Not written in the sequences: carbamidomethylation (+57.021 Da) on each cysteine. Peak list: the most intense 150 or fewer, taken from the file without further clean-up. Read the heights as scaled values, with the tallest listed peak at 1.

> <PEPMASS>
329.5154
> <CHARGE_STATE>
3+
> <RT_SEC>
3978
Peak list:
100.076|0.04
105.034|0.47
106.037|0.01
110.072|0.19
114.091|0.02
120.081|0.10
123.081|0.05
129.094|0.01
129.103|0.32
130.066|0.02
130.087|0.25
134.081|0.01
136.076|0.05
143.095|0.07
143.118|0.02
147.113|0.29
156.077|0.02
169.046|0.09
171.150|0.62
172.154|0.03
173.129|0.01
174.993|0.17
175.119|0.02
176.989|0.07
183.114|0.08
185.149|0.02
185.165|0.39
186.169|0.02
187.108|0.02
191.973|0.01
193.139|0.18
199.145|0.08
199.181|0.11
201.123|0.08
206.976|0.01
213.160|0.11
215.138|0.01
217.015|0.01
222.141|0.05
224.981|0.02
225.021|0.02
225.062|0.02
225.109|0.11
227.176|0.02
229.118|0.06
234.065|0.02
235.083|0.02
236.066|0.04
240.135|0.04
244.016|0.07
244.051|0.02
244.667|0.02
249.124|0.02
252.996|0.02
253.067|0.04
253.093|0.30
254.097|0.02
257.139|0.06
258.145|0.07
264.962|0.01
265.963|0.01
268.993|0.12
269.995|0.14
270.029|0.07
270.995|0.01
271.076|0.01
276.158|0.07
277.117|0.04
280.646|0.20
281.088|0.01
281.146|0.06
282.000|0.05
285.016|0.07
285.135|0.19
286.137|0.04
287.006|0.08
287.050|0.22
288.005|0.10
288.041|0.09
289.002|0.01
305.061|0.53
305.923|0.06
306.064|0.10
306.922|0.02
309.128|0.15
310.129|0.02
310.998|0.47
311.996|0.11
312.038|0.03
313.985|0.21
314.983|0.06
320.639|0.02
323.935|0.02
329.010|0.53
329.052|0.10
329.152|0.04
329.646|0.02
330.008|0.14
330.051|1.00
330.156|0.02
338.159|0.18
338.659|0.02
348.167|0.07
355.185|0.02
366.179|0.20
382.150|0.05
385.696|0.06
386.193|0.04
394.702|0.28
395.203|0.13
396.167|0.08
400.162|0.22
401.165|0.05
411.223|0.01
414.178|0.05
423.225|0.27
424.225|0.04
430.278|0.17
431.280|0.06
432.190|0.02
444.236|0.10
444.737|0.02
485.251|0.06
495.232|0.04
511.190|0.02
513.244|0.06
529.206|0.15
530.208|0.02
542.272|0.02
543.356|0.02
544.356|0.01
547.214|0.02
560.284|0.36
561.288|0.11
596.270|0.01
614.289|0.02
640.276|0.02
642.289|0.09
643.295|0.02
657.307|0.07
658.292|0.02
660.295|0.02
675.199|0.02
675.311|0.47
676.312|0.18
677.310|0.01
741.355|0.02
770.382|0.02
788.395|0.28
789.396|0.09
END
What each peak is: y1 +K 147.113 | y2 +E 276.158 | y3 +F 423.225 | y4 +H 560.284 | y4++ 280.646 | y5 +D 675.311 | y5++ 338.159 | y6 +L 788.395 | y6++ 394.702 | y7++ +V 444.236 | b2 +VV 199.145 | y1-H2O 129.103 | y1-NH3 130.087 | y2-H2O 258.145 | y4-H2O 542.272 | y5-H2O 657.307 | y6-H2O 770.382 | y6-H2O++ 385.696 | a2 171.150 | int. LDH 366.179 | int. HFE-H2O 396.167 | int. DHF 400.162 | int. HFE 414.178 | int. LDHF 513.244 | int. DHFE 529.206 | imm. H 110.072 | imm. F 120.081 | a2 M+1 172.154 | y4++ M+1 281.146 | y5++ M+1 338.659 | y6++ M+1 395.203 | int. DHF M+1 401.165 | y3 M+1 424.225 | y7++ M+1 444.737 | int. DHFE M+1 530.208 | y4 M+1 561.288 | y5 M+1 676.312 | y5 M+2 677.310 | y6 M+1 789.396
Best hit: VVLDHFEK
Confidence: very high, 99%
Competing matches: n/a
PTMs: none; Elemental formula: C46H71N11O13; Precursor mass error: +1.1 ppm; Protein's organism: Homo sapiens; Neutral mass: 985.524 Da; Residues whose order the peaks leave open: none

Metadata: The sample was taken from Homo sapiens. The sample: material: colorectal tissue, microdissected cells (FFPE); clinical group: adenoma. Proteins were subjected to digestion with trypsin. Ions fragmented via HCD.